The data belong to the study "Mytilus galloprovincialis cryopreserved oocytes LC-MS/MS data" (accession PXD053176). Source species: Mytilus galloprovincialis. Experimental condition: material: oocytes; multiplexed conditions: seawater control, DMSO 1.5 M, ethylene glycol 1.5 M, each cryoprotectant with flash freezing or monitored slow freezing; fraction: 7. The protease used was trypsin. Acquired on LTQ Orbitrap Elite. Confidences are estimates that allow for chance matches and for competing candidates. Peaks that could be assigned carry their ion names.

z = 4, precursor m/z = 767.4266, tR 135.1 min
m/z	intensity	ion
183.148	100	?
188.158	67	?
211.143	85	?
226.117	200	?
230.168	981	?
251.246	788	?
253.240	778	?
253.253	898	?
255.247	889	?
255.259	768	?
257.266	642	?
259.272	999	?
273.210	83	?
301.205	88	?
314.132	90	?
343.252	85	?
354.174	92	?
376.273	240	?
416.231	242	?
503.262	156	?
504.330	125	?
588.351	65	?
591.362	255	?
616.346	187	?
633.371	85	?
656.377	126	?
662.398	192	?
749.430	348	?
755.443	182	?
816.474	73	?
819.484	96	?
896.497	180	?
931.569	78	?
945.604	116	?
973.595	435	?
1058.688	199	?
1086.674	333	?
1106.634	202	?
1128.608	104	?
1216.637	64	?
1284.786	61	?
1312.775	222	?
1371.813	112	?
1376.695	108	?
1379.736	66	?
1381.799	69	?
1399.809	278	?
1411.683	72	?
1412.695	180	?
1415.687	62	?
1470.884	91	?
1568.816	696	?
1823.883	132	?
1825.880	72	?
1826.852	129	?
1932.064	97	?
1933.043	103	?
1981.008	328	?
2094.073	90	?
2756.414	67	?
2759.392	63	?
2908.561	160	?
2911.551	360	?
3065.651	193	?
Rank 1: unidentified
Measured neutral mass: 3065.677 Da